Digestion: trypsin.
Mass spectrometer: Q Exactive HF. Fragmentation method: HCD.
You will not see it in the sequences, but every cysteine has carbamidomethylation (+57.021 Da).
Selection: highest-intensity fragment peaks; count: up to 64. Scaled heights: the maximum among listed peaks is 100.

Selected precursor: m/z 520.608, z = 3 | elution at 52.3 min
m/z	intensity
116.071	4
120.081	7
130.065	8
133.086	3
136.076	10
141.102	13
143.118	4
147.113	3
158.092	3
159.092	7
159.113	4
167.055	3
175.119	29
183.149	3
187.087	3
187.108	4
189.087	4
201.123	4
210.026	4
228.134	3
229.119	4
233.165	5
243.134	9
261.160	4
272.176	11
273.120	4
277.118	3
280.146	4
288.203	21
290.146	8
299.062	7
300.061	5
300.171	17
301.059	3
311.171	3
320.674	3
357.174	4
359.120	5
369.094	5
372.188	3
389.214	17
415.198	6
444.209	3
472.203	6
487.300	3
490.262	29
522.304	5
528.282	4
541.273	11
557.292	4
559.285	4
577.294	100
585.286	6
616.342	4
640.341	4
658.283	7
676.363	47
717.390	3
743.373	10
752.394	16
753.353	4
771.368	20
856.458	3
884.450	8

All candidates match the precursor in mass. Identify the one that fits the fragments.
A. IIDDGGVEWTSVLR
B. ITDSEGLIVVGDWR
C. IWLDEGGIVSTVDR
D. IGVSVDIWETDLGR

IWLDEGGIVSTVDR, candidate C. Ion types: b and y; matched: 2 for A, 1 for B, 10 for C and 1 for D.

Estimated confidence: 0.99
Ion assignments:
y1: 175.119
y2: 290.146
y3: 389.214
y4: 490.262
y5: 577.294
y6: 676.363
b2: 300.171
b4: 528.282
b7: 771.368
b8: 884.450
y1-NH3: 158.092
y2-NH3: 273.120
y3-NH3: 372.188
y5-H2O: 559.285
y5-H2O++: 280.146
b7-H2O: 753.353
a2: 272.176
a7: 743.373
a8: 856.458
int VS-CO: 159.113
int VS: 187.108
int ST: 189.087
int TV: 201.123
int GGI: 228.134
int LD: 229.119
int EGGI: 357.174
int DEGG: 359.120
int WLD: 415.198
immonium W: 159.092